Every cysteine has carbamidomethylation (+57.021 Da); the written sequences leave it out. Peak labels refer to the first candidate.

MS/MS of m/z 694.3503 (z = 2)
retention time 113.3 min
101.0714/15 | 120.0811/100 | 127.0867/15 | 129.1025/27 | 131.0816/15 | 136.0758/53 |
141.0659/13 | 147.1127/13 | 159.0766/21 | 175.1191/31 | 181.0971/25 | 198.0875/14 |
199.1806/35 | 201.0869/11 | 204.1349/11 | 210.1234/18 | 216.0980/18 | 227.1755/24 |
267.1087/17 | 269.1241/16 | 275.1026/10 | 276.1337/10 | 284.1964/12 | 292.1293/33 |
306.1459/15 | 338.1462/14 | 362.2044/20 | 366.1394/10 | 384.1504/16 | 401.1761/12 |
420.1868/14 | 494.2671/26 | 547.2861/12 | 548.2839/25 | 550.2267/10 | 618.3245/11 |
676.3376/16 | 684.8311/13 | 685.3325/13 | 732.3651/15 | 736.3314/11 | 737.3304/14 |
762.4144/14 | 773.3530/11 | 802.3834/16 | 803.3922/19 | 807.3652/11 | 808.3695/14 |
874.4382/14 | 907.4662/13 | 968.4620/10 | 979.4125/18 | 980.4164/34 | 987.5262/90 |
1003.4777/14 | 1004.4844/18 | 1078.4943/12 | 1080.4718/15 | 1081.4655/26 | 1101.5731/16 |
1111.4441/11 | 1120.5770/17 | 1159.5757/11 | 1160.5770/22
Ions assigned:
987.5262	y9
129.1025	y1-H2O
494.2671	y9 2+
548.2839	y5
362.2044	y4
216.0980	b3
384.1504	b5-NH3
1101.5731	y10
269.1241	b4-H2O
101.0714	a2
762.4144	y7
198.0875	b3-H2O
147.1127	y1
401.1761	b5
204.1349	y2
Call: AGSANPQTLWGTGK, 0.99
Calculated monoisotopic mass: 1386.6892 Da
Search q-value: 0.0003
Precursor neutral mass: 1386.686 Da
Likely also present: LIGVEAAGDGVATGR, 2+, precursor 693.37. Ions: y1 175.1191, b2 227.1755, b3 284.1964, y8 732.3651, y10 874.4382, y11 1003.4777, y13 1159.5757

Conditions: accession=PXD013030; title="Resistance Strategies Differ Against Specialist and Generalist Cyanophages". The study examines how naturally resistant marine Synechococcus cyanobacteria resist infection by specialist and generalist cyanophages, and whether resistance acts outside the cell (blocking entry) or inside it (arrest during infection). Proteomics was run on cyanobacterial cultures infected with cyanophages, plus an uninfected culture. Sample details: organism: Synechococcus; treatment: cyanophage infection. Protease used: trypsin. These are HCD spectra acquired on Q Exactive.